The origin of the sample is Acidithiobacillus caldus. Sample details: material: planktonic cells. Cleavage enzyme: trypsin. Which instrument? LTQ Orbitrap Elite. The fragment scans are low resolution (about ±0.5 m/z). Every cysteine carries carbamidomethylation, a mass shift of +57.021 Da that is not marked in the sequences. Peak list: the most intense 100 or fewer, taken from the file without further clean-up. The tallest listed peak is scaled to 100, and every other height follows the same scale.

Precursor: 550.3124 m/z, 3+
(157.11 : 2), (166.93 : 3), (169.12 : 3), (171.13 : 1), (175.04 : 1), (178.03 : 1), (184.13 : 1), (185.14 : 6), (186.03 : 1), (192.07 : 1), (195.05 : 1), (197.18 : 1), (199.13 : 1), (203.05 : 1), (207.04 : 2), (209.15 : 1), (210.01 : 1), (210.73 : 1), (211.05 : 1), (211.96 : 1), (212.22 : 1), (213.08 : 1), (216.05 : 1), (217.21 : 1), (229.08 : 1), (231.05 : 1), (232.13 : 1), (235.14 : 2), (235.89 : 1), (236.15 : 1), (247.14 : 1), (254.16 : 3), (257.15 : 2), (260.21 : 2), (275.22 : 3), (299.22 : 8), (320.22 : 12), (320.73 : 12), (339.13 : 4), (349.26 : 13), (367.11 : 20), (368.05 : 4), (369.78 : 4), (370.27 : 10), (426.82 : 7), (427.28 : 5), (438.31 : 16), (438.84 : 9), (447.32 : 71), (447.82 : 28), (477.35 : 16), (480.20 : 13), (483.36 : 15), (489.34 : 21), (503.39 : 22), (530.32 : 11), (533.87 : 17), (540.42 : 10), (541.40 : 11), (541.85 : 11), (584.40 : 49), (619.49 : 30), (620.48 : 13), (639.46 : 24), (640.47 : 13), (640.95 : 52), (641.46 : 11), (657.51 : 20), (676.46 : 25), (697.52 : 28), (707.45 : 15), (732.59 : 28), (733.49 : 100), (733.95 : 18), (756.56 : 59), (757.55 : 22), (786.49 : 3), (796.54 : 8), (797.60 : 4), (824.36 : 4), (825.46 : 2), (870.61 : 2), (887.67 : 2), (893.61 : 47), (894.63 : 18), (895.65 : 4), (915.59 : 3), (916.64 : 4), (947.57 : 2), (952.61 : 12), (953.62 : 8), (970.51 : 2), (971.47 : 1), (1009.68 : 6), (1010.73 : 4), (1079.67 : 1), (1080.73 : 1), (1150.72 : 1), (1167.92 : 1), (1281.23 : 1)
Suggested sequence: RTGAAISVPVGHGTLGR
Confidence: confident, 99%
Modifications: none
Molecular formula: C70H121N25O21
Monoisotopic mass: 1647.9169 Da
Precursor error: -0.9 ppm
Bonds covered: 7 of 16
From protein: ATP synthase subunit beta (atpD, A0A1E7YWP9)
Position in protein: 77-93
Observed mass: 1647.915 Da
Peaks accounted for:
503.39 y5
697.52 y7
349.26 y7++
796.54 y8
893.61 y9
447.32 y9++
1079.67 y11
540.42 y11++
657.51 b7
756.56 b8
427.28 b9++
952.61 b10
1009.68 b11
438.31 y9-H2O++
639.46 b7-H2O
369.78 b8-H2O++
757.55 b8 iso1
797.60 y8 iso1
894.63 y9 iso1
953.62 b10 iso1
1010.73 b11 iso1
1080.73 y11 iso1